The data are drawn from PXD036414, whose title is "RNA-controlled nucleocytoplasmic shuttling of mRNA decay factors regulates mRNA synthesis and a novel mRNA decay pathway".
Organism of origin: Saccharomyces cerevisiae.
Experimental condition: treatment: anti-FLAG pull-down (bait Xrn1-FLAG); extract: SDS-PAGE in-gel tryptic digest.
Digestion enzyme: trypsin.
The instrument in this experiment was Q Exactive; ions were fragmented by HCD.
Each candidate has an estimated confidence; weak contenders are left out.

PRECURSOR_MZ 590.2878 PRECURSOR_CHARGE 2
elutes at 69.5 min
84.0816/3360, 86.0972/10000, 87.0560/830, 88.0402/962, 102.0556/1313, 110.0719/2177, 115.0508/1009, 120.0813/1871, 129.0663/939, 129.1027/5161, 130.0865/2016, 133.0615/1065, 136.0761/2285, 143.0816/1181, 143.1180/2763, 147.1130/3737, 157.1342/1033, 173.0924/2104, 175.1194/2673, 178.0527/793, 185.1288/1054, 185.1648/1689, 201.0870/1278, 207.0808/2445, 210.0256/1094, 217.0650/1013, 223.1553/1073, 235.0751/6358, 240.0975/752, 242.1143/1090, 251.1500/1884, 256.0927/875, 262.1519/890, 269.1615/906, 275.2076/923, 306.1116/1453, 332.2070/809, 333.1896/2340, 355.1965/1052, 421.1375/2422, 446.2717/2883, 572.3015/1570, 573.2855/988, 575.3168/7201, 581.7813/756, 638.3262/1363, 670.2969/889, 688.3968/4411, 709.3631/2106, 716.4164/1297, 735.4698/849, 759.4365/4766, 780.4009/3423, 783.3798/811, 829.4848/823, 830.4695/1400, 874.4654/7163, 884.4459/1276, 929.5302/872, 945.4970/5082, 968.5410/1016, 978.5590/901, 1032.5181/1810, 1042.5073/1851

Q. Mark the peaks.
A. {"175.1194": "y1 +R", "262.1519": "y2 +S", "333.1896": "y3 +A", "446.2717": "y4 +I", "575.3168": "y5 +E", "688.3968": "y6 +I", "759.4365": "y7 +A", "874.4654": "y8 +D", "945.4970": "y9 +A", "1032.5181": "y10 +S", "235.0751": "b2 +M(+15.99)S", "306.1116": "b3 +A", "421.1375": "b4 +D", "217.0650": "b2-H2O", "242.1143": "b3-CH4SO", "207.0808": "a2", "581.7813": "prec-NH3 2+", "157.1342": "internal AI-CO", "185.1288": "internal AI", "86.0972": "imm(L/I)", "88.0402": "imm(D)", "102.0556": "imm(E)"}

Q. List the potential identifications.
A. M(+15.99)SADAIEIASR
Conf.: secure